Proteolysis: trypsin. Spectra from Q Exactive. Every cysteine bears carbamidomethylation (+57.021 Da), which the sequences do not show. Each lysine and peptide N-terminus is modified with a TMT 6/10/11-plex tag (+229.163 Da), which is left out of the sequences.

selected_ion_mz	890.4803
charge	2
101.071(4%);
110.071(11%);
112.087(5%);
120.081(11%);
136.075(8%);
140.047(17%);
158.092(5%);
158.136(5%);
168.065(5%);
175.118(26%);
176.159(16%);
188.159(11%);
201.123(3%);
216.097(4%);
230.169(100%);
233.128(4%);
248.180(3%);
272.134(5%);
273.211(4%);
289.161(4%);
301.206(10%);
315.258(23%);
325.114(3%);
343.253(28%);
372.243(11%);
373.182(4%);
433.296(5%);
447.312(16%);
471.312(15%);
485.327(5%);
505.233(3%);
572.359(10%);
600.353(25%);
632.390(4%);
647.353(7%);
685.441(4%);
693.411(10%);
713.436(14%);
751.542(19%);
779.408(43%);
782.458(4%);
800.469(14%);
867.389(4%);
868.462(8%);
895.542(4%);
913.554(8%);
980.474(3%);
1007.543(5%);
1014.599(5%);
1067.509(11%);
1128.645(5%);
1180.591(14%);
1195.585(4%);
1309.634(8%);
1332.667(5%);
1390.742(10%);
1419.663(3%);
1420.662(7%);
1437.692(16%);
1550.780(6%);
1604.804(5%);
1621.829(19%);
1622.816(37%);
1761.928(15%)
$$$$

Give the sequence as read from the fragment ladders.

For the precursor at m/z 890.4803 in charge state 2+, the neutral mass is 1778.946 Da.

Reading from the C-terminal end, the y series starts at water plus a proton (19.018):
y1 175.118: +156.100 = R
y2 289.161: +114.043 = N
y4 505.233: +216.072 = a gap consistent with D + T, or E + S
y ion 867.389: +362.156 = unidentified residues
y ion 980.474: +113.085 = L/I
y ion 1067.509: +87.035 = S
y ion 1180.591: +113.082 = L/I
y ion 1309.634: +129.043 = E
y ion 1437.692: +128.058 = Q
Taking the last y ion from MH+ leaves 342.26 = L/I with the terminal +229.16

From the N-terminus, the b series, with one proton (1.007) as its origin:
b1 343.253: +342.246 = L/I with the terminal +229.16
b2 471.312: +128.059 = Q
b3 600.353: +129.041 = E
b4 713.436: +113.083 = L/I
b5 800.469: +87.033 = S
b6 913.554: +113.085 = L/I
b7 1014.599: +101.045 = T
b8 1128.645: +114.046 = N
b10 1390.742: +262.097 = a gap consistent with D + F, or M + M
MH+ less water exceeds the last b ion by 371.20, corresponding to unidentified residues

b 1128.645 plus y 505.233 differs from the neutral mass plus two protons by 147.08 = F
b 1390.742 plus y 505.233 differs from the neutral mass plus two protons by 115.01 = D
b 1390.742 plus y 289.161 differs from the neutral mass plus two protons by 101.06 = T

IQEISLTNFDTNR is the matched peptide, and its calculated mass is 1778.937 Da. Caveat: nothing in these steps tells L from I.

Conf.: highly likely, 90%
Annotation: 101.071: Imm-Q | 112.087: Imm-R-NH3 | 120.081: Imm-F | 158.092: y1-NH3 | 175.118: y1 | 230.169: tag ion | 272.134: y2-NH3 | 289.161: y2 | 315.258: a1 | 343.253: b1 | 373.182: y3-NH3 | 471.312: b2 | 505.233: y4 | 572.359: a3 | 600.353: b3 | 685.441: a4 | 713.436: b4 | 782.458: b5-H2O | 800.469: b5 | 867.389: y7 | 895.542: b6-H2O | 913.554: b6 | 980.474: y8 | 1014.599: b7 | 1067.509: y9 | 1128.645: b8 | 1180.591: y10 | 1309.634: y11 | 1390.742: b10 | 1420.662: y12-NH3 | 1437.692: y12